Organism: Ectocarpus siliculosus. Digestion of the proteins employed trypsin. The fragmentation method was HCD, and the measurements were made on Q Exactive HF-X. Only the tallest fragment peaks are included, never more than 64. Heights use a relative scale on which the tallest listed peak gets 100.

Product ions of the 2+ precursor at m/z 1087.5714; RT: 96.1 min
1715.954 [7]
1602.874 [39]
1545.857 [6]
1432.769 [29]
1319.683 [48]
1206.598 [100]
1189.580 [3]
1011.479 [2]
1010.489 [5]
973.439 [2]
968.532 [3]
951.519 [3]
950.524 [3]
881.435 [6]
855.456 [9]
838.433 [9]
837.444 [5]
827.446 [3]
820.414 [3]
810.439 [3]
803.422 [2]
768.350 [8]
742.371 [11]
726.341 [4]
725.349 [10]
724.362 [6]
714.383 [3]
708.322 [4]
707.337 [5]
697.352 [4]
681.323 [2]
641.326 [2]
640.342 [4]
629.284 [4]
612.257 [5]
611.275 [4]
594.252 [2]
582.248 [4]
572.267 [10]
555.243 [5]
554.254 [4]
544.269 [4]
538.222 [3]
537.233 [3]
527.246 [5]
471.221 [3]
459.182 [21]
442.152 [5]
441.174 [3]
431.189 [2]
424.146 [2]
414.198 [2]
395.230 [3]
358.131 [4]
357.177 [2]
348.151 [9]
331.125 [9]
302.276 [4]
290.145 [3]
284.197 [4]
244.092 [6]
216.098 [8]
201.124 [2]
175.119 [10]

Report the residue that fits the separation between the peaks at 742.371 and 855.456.
For a gap of 113.085, the match is leucine or isoleucine (L/I), with residue mass 113.084.

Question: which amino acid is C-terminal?
Arginine, symbol R.

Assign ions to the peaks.
175.119 → y1 +R
290.145 → y2 +D
582.248 → y4 +YE
681.323 → y5 +V
768.350 → y6 +S
881.435 → y7 +I
1206.598 → y10 +PVE
1319.683 → y11 +I
1432.769 → y12 +I
1545.857 → y13 +L
1602.874 → y14 +G
1715.954 → y15 +I
216.098 → b2 +TN
331.125 → b3 +D
459.182 → b4 +Q
572.267 → b5 +I
629.284 → b6 +G
742.371 → b7 +L
855.456 → b8 +I
968.532 → b9 +I
1189.580 → y10-17
441.174 → b4-18
442.152 → b4-17
554.254 → b5-18
555.243 → b5-17
611.275 → b6-18
612.257 → b6-17
724.362 → b7-18
725.349 → b7-17
837.444 → b8-18
838.433 → b8-17
950.524 → b9-18
951.519 → b9-17
431.189 → a4
544.269 → a5
201.124 → IS internal
244.092 → DQ internal
284.197 → IGL internal
357.177 → DQI internal
414.198 → DQIG internal
471.221 → NDQI internal

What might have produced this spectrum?
1. TNDQIGLIIPVEISVYEDR (confidence 0.99)

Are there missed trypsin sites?
Zero missed sites.